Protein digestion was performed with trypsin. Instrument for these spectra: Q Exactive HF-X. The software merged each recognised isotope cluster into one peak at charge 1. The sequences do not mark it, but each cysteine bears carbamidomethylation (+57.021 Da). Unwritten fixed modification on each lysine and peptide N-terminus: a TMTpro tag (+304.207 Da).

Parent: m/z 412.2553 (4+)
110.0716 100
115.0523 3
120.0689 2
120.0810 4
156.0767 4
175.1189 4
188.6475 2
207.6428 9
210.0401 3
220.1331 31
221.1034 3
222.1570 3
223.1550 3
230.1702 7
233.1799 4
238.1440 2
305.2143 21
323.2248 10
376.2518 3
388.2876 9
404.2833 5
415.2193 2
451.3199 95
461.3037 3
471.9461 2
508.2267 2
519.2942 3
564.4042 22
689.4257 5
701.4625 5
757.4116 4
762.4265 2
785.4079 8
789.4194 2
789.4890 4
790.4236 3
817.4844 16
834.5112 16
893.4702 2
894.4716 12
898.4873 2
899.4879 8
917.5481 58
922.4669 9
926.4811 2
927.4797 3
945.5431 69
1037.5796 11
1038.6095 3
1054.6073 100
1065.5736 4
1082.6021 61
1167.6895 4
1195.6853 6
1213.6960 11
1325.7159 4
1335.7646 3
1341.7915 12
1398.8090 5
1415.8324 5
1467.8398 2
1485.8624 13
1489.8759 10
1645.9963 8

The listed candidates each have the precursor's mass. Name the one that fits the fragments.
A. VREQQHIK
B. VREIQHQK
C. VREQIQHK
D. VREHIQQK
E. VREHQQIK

A, that is, VREQQHIK. Series b and y, matched ions: 9 for A, 4 for B, 5 for C, 4 for D and 6 for E.

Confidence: 0.99
Annotation: 451.3199 is y1, 564.4042 is y2, 701.4625 is y3, 404.2833 is b1, 689.4257 is b3, 817.4844 is b4, 945.5431 is b5, 1082.6021 is b6, 1195.6853 is b7, 1065.5736 is b6-NH3, 789.4890 is a4, 917.5481 is a5, 1054.6073 is a6, 1167.6895 is a7, 1645.9963 is p, 110.0716 is H immonium, 305.2143 is cleaved tag